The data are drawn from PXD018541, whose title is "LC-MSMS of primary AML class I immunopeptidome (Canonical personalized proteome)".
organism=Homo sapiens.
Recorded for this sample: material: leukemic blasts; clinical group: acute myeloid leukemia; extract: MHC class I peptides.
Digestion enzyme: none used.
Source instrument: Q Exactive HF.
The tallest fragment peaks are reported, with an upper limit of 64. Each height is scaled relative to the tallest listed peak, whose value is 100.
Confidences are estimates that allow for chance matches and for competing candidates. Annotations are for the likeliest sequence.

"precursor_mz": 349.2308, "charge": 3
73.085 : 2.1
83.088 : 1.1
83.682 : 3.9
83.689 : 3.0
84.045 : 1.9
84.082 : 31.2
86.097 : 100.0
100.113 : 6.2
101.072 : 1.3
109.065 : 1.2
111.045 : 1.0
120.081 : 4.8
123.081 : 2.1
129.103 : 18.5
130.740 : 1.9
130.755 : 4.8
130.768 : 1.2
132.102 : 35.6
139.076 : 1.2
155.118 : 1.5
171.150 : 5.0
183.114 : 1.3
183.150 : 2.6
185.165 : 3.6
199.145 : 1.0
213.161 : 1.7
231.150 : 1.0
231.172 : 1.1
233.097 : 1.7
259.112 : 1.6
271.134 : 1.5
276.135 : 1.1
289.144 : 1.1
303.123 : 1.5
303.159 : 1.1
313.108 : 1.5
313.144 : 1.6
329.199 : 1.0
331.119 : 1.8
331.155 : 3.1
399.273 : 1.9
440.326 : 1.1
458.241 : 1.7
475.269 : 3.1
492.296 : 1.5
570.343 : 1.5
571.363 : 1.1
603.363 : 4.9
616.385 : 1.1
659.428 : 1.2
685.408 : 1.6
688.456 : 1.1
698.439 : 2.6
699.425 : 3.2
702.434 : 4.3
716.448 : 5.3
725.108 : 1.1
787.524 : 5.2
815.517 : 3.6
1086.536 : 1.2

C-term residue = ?
L/I (leucine or isoleucine).

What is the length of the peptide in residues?
9 residues in total.

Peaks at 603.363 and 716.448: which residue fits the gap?
The separation is 113.085, consistent with leucine or isoleucine (L/I) at residue mass 113.084.

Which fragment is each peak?
84.045 is immonium Q-NH3, 84.082 is immonium K-NH3, 86.097 is immonium L/I, 101.072 is immonium Q, 120.081 is immonium F, 132.102 is y1+, 171.150 is internal VV-CO, 183.114 is b2-NH3+, 199.145 is internal VV, 213.161 is y2-H2O+, 231.172 is y2+, 276.135 is internal FQ, 329.199 is b3-H2O+, 440.326 is internal KIVV, 458.241 is b4-NH3+, 475.269 is b4+, 603.363 is b5+, 688.456 is a6+, 698.439 is b6-H2O+, 699.425 is b6-NH3+, 716.448 is b6+, 787.524 is a7+, 815.517 is b7+

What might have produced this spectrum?
1. KAFQKIVVL: 99%

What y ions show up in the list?
y1 and y2.

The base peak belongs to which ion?
m/z 86.097 is immonium L/I: the immonium ion of leucine or isoleucine.

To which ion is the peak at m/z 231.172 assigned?
m/z 231.172 is y2+: the last 2 residues (VL), charge 1+.